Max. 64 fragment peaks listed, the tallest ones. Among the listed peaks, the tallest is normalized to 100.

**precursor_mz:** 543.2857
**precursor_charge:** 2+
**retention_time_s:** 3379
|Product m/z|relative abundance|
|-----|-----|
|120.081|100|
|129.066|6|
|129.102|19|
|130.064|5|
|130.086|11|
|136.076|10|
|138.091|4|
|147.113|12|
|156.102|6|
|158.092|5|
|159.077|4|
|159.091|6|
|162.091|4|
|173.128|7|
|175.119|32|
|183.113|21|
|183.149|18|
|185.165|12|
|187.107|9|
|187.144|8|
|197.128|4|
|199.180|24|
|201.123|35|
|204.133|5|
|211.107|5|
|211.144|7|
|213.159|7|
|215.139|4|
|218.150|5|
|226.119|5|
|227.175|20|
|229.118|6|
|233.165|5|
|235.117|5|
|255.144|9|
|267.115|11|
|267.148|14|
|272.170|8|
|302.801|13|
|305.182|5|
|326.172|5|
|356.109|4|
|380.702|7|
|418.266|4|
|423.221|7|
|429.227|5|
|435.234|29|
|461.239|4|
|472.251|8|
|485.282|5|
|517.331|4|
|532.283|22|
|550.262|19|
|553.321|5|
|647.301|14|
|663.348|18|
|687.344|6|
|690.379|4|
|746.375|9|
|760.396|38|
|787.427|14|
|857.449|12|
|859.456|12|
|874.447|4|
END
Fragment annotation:
- y_1 +R, 175.119
- y_2 +P, 272.170
- y_3 +Y, 435.234
- y_4 +D, 550.262
- y_5 +L, 663.348
- y_6 +P, 760.396
- y_6^2, 380.702
- y_7 +P, 857.449
- y_7^2, 429.227
- b_2 +EV, 229.118
- b_3 +P, 326.172
- b_4 +P, 423.221
- y_1-17, 158.092
- y_2-17, 255.144
- b_2-18, 211.107
- a_2, 201.123
- Y immonium, 136.076
Hits: {"EVPPLDYPR": "99%"}
Molecular formula: C50H76N12O15 | Precursor error: +1.4 ppm | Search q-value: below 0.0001 | Species: Proteus mirabilis | Precursor neutral mass: 1084.557 Da | Residues whose order the peaks leave open: E1-V2

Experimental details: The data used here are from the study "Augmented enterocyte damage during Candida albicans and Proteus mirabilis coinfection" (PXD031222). Species in the dataset: Candida albicans and Proteus mirabilis HI4320. Sample conditions: strain: HI4320; medium: KBM cell culture medium; treatment: none (unconditioned medium); time: 5 h. For digestion, trypsin was used. Instrument used: Q Exactive HF.